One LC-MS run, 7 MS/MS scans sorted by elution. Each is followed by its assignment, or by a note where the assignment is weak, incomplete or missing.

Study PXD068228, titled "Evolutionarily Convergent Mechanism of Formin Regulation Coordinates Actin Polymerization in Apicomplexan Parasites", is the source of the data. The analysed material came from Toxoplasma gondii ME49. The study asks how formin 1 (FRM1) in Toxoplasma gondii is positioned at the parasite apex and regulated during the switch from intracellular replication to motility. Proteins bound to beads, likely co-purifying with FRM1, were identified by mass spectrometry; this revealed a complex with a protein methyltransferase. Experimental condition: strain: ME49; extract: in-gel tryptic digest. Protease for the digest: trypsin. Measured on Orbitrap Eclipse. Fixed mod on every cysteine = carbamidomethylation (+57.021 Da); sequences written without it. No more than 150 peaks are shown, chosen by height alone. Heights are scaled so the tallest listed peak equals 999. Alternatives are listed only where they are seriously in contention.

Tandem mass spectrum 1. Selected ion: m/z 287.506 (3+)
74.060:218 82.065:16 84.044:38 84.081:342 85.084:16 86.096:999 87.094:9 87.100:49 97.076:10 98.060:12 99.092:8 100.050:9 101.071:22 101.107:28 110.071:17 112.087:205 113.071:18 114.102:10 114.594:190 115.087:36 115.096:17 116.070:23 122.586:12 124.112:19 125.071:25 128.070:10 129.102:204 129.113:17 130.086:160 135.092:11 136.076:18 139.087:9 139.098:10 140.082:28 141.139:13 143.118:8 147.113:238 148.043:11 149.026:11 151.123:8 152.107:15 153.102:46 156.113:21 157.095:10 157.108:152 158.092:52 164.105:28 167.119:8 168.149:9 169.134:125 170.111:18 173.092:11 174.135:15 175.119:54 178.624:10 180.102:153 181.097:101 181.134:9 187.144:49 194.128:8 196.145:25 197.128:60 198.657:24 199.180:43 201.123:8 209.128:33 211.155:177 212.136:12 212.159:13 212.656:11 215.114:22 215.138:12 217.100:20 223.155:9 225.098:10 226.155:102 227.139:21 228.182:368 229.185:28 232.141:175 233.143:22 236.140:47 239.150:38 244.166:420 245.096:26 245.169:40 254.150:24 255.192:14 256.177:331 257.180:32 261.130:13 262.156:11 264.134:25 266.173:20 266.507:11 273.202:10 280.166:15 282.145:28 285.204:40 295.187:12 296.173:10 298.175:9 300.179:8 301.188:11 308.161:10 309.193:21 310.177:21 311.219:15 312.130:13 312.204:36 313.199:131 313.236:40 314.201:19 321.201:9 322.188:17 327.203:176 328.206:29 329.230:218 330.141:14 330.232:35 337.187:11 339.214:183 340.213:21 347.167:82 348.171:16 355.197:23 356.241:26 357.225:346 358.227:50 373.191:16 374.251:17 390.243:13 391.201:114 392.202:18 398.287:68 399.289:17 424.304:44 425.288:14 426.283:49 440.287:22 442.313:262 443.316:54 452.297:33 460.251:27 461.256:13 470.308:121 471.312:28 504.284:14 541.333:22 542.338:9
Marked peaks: y1 +K = 147.113, y1++ = 74.060, y2 +P = 244.166, y2++ = 122.586, y3 +M[Oxidation] = 391.201, y4 +I = 504.284, b2 +RV = 256.177, b3 +T = 357.225, b4 +I = 470.308, y1-H2O = 129.102, y1-NH3 = 130.086, y2-H2O = 226.155, y2-NH3 = 227.139, y3-CH4SO = 327.203, y3-H2O = 373.191, y4-CH4SO = 440.287, y5-CH4SO = 541.333, b2-NH3 = 239.150, b3-H2O = 339.214, b3-H2O++ = 170.111, b4-H2O = 452.297, a1 = 129.113, a2 = 228.182, a3 = 329.230, a4 = 442.313, prec-CH4SO+++ = 266.173, int. TI-CO = 187.144, int. TI-H2O = 197.128, int. VT = 201.123, int. TI = 215.138, int. M[Oxidation]P-CO = 217.100, int. M[Oxidation]P = 245.096, imm(K-NH3) = 84.081, imm(L/I) = 86.096, imm(K) = 101.107, imm(R-NH3) = 112.087, imm(K-NH3) iso1 = 85.084, imm(L/I) iso1 = 87.100, a2 iso1 = 229.185, y2 iso1 = 245.169, b2 iso1 = 257.180, prec-CH4SO+++ iso1 = 266.507, y3-CH4SO iso1 = 328.206, a3 iso1 = 330.232, b3 iso1 = 358.227, y3 iso1 = 392.202, a4 iso1 = 443.316, b4 iso1 = 471.312, y5-CH4SO iso1 = 542.338
Rank 1: RVTIM[Oxidation]PK, 0.80 or RVTLM[Oxidation]PK, 0.15
Leucine and isoleucine cannot be told apart here.
Observed mass: 859.496 Da

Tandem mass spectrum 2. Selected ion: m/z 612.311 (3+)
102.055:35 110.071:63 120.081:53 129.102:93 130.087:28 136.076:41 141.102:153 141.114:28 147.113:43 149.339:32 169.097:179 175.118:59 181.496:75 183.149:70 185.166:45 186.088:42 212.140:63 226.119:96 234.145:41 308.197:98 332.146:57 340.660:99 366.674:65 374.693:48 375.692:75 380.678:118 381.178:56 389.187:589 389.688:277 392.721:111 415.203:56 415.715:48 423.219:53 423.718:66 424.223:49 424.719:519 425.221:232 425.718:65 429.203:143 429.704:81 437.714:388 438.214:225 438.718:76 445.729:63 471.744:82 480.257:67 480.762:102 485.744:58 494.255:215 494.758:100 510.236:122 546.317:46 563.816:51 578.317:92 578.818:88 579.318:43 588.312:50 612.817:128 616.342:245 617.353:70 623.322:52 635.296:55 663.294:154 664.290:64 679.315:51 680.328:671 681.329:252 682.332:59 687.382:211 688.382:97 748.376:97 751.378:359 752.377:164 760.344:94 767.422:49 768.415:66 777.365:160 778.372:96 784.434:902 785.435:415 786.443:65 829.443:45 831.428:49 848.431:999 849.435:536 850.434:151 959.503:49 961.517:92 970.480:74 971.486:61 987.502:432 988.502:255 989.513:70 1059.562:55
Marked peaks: y1 +R = 175.118, y4 +TM[Oxidation]S = 510.236, y5 +L = 623.322, y7 +AG = 751.378, y8 +P = 848.431, y8++ = 424.719, y9 +L = 961.517, y11++ +PP = 578.317, b6++ = 340.660, b7 +P = 777.365, b7++ = 389.187, b8++ +P = 437.714, b9 +L = 987.502, b9++ = 494.255, y6-CH4SO = 616.342, y7-CH4SO = 687.382, y8-CH4SO = 784.434, y8-CH4SO++ = 392.721, y8-H2O++ = 415.715, y11-CH4SO++ = 546.317, b2-H2O = 226.119, b6-NH3++ = 332.146, b7-NH3 = 760.344, b7-NH3++ = 380.678, b8-NH3++ = 429.203, b9-NH3 = 970.480, b9-NH3++ = 485.744, a9 = 959.503, int. PA-CO = 141.102, int. PA = 169.097, int. QG = 186.088, int. PPL = 308.197, imm(H) = 110.071, b7-NH3++ iso1 = 381.178, b7++ iso1 = 389.688, y8++ iso1 = 425.221, y8++ iso2 = 425.718, b8-NH3++ iso1 = 429.704, b8++ iso1 = 438.214, b8++ iso2 = 438.718, b9++ iso1 = 494.758, y11++ iso1 = 578.818, y11++ iso2 = 579.318, y7-CH4SO iso1 = 688.382, y7 iso1 = 752.377, b7 iso1 = 778.372, y8-CH4SO iso1 = 785.435, y8-CH4SO iso2 = 786.443, y8 iso1 = 849.435, y8 iso2 = 850.434, b9-NH3 iso1 = 971.486, b9 iso1 = 988.502, b9 iso2 = 989.513
Rank 1: KDHQGNPPLPAGLTM[Oxidation]SR, 0.99
Molecular formula: C77H127N25O25S | Explained intensity: 75% | Bonds covered: 8 of 16 | Observed mass: 1833.911 Da | Order taken from the database: K1-N6, A11-G12, T14-S16

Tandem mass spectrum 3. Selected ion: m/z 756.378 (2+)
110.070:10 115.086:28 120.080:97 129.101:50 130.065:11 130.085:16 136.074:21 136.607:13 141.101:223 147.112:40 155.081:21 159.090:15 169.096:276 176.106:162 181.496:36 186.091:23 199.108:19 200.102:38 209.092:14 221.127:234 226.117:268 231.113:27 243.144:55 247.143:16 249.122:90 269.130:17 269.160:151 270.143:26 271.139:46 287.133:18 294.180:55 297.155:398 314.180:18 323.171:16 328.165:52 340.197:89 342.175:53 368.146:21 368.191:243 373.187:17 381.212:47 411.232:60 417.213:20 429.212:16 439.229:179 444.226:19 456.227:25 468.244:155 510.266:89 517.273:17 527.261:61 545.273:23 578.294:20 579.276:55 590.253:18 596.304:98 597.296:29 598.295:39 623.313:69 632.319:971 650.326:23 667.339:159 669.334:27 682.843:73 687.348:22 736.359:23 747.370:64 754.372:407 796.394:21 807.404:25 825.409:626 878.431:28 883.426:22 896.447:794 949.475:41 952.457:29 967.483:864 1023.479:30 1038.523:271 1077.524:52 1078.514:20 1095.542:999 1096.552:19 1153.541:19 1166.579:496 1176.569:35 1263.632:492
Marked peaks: y1 +K = 147.112, y2 +F = 294.180, y3 +S = 381.212, y4 +S = 468.244, y5 +Q = 596.304, y6 +A = 667.339, y7 +S = 754.372, y8 +A = 825.409, y9 +A = 896.447, y10 +A = 967.483, y11 +A = 1038.523, y12 +G = 1095.542, y13 +A = 1166.579, y14 +P = 1263.632, y14++ = 632.319, y15++ +T = 682.843, b2 +FT = 249.122, b4 +PA = 417.213, b6 +GA = 545.273, b8 +AA = 687.348, y1-H2O = 129.101, y1-NH3 = 130.085, y5-H2O = 578.294, y5-NH3 = 579.276, y7-H2O = 736.359, y8-H2O = 807.404, y9-H2O = 878.431, y10-H2O = 949.475, y12-H2O = 1077.524, y12-NH3 = 1078.514, y14-H2O++ = 623.313, b2-H2O = 231.113, b3-H2O = 328.165, b5-H2O = 456.227, b6-H2O = 527.261, b7-H2O = 598.295, b8-H2O = 669.334, a2 = 221.127, a6 = 517.273, prec-H2O++ = 747.370, int. PA-CO = 141.101, int. PA = 169.096, int. TP = 199.108, int. AQ = 200.102, int. PAG = 226.117, int. TPA = 270.143, int. AGAA = 271.139, int. SAQ = 287.133, int. PAGA = 297.155, int. PAGAA = 368.191, int. PAGAAA = 439.229, imm(F) = 120.080, y12 iso1 = 1096.552
Rank 1: FTPAGAAAASAQSSFK, 0.99
Molecular formula: C67H102N18O22 | Explained intensity: 89% | Bonds covered: 15 of 15 | Observed mass: 1510.741 Da | Order taken from the database: none

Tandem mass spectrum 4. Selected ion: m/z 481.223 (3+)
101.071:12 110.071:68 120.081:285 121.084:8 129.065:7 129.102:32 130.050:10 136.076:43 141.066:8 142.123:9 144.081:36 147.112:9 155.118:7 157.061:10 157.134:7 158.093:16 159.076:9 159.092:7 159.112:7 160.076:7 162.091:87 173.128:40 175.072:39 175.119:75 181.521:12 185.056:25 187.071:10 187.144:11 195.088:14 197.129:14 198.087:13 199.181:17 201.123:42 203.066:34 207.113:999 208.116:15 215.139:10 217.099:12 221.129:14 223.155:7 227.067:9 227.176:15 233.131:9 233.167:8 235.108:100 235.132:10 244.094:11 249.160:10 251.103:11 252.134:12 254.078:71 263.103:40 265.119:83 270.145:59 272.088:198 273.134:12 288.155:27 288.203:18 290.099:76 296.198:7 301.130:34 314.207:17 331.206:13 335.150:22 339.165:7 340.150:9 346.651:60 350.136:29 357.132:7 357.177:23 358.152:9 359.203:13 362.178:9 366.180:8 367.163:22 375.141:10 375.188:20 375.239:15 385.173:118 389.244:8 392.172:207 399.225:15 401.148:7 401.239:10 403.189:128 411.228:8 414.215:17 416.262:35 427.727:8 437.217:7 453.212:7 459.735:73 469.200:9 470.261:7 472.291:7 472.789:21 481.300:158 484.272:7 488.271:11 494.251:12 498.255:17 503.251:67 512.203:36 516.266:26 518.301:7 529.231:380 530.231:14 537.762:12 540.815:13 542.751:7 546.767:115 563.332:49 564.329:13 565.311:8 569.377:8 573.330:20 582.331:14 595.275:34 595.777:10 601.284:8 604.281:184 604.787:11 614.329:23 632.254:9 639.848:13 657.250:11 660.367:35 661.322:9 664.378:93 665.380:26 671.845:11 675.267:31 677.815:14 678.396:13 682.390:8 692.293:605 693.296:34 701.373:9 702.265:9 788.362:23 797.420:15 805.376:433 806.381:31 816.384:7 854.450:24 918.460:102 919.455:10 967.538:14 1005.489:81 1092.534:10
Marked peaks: y1 +R = 175.119, y2 +C = 335.150, y3 +G = 392.172, y4 +H = 529.231, y4++ = 265.119, y5 +Y = 692.293, y5++ = 346.651, y6 +L = 805.376, y6++ = 403.189, y7 +L = 918.460, y7++ = 459.735, y8 +S = 1005.489, y8++ = 503.251, y9 +S = 1092.534, y9++ = 546.767, y10++ +D = 604.281, y11++ +F = 677.815, b2 +SF = 235.108, b3 +D = 350.136, y1-NH3 = 158.093, y3-NH3 = 375.141, y4-NH3 = 512.203, y5-NH3 = 675.267, y8-H2O++ = 494.251, y9-H2O++ = 537.762, y10-H2O++ = 595.275, b2-H2O = 217.099, a2 = 207.113, int. SS-H2O = 157.061, int. SL-CO = 173.128, int. SS = 175.072, int. DS-H2O = 185.056, int. HG = 195.088, int. LL-CO = 199.181, int. SL = 201.123, int. DS = 203.066, int. LL = 227.176, int. FD = 263.103, int. SSL-H2O = 270.145, int. DSS-H2O = 272.088, int. YH-CO = 273.134, int. SSL = 288.155, int. DSS = 290.099, int. SLL-H2O = 296.198, int. YH = 301.130, int. SLL = 314.207, int. YHG = 358.152, int. SSLL = 401.239, int. LYH = 414.215, imm(H) = 110.071, imm(F) = 120.081, imm(Y) = 136.076, imm(F) iso1 = 121.084, a2 iso1 = 208.116, y4 iso1 = 530.231, y10-H2O++ iso1 = 595.777, y10++ iso1 = 604.787, y5 iso1 = 693.296, y6 iso1 = 806.381, y7 iso1 = 919.455
Rank 1: SFDSSLLYHGCR, 0.99
Molecular formula: C62H92N18O20S | Explained intensity: 76% | Bonds covered: 11 of 11 | Observed mass: 1440.647 Da | Order taken from the database: none

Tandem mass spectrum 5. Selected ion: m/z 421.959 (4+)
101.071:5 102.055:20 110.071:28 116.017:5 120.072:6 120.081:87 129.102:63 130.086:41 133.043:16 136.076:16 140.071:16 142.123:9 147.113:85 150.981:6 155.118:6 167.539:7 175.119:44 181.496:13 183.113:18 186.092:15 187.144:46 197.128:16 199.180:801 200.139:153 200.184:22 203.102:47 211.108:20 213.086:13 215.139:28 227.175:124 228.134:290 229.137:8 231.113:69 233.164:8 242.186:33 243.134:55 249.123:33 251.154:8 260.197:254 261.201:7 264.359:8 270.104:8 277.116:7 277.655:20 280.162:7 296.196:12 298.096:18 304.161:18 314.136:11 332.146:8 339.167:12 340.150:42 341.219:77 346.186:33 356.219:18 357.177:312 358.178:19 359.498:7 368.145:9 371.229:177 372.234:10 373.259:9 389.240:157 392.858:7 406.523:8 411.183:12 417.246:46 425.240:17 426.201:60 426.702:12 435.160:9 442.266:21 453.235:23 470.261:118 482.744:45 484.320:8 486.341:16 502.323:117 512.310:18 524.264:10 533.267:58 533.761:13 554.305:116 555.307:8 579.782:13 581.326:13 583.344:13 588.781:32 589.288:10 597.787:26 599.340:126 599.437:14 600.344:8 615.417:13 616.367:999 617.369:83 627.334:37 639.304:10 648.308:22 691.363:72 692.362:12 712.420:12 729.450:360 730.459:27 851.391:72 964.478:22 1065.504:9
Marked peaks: y1 +R = 175.119, y2 +E = 304.161, y3 +L = 417.246, y4 +H = 554.305, y4++ = 277.655, y5 +H = 691.363, y5++ = 346.186, y6 +C = 851.391, y6++ = 426.201, y7 +L = 964.478, y7++ = 482.744, y8++ +T = 533.267, y9++ +E = 597.787, y10++ +T = 648.308, b2 +EF = 277.116, y8-H2O++ = 524.264, y9-H2O++ = 588.781, y10-H2O++ = 639.304, a1 = 102.055, a2 = 249.123, imm(H) = 110.071, imm(F) = 120.081, imm(C(cam)) = 133.043, y6++ iso1 = 426.702, y4 iso1 = 555.307, y9-H2O++ iso1 = 589.288, y5 iso1 = 692.362
Rank 1: EFLTETLCHHLER, 0.90
Molecular formula: C73H113N21O23S | Explained intensity: 15% | Bonds covered: 11 of 12 | Observed mass: 1683.807 Da | Order taken from the database: E1-F2
Further peaks fit a co-eluting peptide: LINIELK, charge 2, m/z 421.77; its peaks: y1 = 147.113, b2 = 227.175, y2 = 260.197, b3 = 341.219, y3 = 389.240, y4 = 502.323, b5 = 583.344, y5 = 616.367, y6 = 729.450

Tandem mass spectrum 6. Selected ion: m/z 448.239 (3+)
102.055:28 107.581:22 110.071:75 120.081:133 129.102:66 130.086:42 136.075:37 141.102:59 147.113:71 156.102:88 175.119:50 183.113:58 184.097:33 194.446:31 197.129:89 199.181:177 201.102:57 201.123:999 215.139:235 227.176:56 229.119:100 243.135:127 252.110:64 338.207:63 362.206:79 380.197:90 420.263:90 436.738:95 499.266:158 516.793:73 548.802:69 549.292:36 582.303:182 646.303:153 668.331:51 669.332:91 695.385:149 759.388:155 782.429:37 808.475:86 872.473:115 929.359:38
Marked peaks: y1 +K = 147.113, y3 +NT = 362.206, y4 +H = 499.266, y5 +M[Oxidation] = 646.303, y6 +L = 759.388, y6++ = 380.197, y7 +L = 872.473, y7++ = 436.738, b2 +DI = 229.119, y1-H2O = 129.102, y1-NH3 = 130.086, y5-CH4SO = 582.303, y6-CH4SO = 695.385, y7-CH4SO = 808.475, y9-H2O++ = 548.802, y9-NH3++ = 549.292, a2 = 201.123, int. LL-CO = 199.181, int. IE-CO = 215.139, int. LL = 227.176, int. IE = 243.135, int. HN = 252.110, imm(E) = 102.055, imm(H) = 110.071
Rank 1: DIELLLM[Oxidation]HNTK, 0.99
Molecular formula: C58H99N15O19S | Explained intensity: 76% | Bonds covered: 7 of 10 | Observed mass: 1341.695 Da | Order taken from the database: D1-I2, E3-L4, N9-T10

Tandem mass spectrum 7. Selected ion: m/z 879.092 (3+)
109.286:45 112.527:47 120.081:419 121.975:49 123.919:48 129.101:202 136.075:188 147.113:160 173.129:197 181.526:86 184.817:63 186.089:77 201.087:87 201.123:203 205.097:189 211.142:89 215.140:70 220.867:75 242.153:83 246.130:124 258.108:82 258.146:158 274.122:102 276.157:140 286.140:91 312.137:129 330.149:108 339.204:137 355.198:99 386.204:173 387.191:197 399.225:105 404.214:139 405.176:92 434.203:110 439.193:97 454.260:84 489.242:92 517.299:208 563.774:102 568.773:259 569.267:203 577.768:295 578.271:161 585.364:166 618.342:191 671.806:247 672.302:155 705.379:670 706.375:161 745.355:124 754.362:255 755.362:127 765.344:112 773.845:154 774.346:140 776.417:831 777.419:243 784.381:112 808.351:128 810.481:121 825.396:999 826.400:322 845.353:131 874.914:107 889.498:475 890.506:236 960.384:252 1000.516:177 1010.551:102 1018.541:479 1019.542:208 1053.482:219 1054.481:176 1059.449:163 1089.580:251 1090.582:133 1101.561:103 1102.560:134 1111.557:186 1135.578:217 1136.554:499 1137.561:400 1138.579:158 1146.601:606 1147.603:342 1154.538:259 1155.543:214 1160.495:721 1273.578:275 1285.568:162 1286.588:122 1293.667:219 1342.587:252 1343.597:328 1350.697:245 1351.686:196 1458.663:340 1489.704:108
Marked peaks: y1 +K = 147.113, y2 +E = 276.157, y3 +Q = 404.214, y4 +I = 517.299, y5 +T = 618.342, y6 +S = 705.379, y7 +A = 776.417, y8 +L = 889.498, y9 +E = 1018.541, y10 +A = 1089.580, y11 +G = 1146.601, y12 +F = 1293.667, y13 +G = 1350.697, b2 +CL = 274.122, b6 = 754.362, b7 +A = 825.396, b9 +PM = 1053.482, b10 +T = 1154.538, b10++ = 577.768, b11 +M = 1285.568, b12 +G = 1342.587, b12++ = 671.806, b14++ +FG = 773.845, y1-H2O = 129.101, y2-H2O = 258.146, y3-H2O = 386.204, y3-NH3 = 387.191, y9-H2O = 1000.516, b10-H2O++ = 568.773, a2 = 246.130, int. EA = 201.087, int. GF = 205.097, int. IT = 215.140, int. QE = 258.108, int. PMT-H2O = 312.137, int. PMT = 330.149, int. FGAE = 405.176, int. THEA = 439.193, imm(F) = 120.081, b10++ iso1 = 578.271, b12++ iso1 = 672.302, b6 iso1 = 755.362, b14++ iso1 = 774.346, y7 iso1 = 777.419, b7 iso1 = 826.400, y8 iso1 = 890.506, y9 iso1 = 1019.542, b9 iso1 = 1054.481, y10 iso1 = 1090.582, y11 iso1 = 1147.603, b10 iso1 = 1155.543, b12 iso1 = 1343.597
Rank 1: CLITHEAPMTMGFGAELASTIQEK, 0.99
Molecular formula: C113H183N29O37S3 | Explained intensity: 64% | Bonds covered: 18 of 23 | Observed mass: 2634.254 Da | Order taken from the database: C1-L2, I3-E6, P8-M9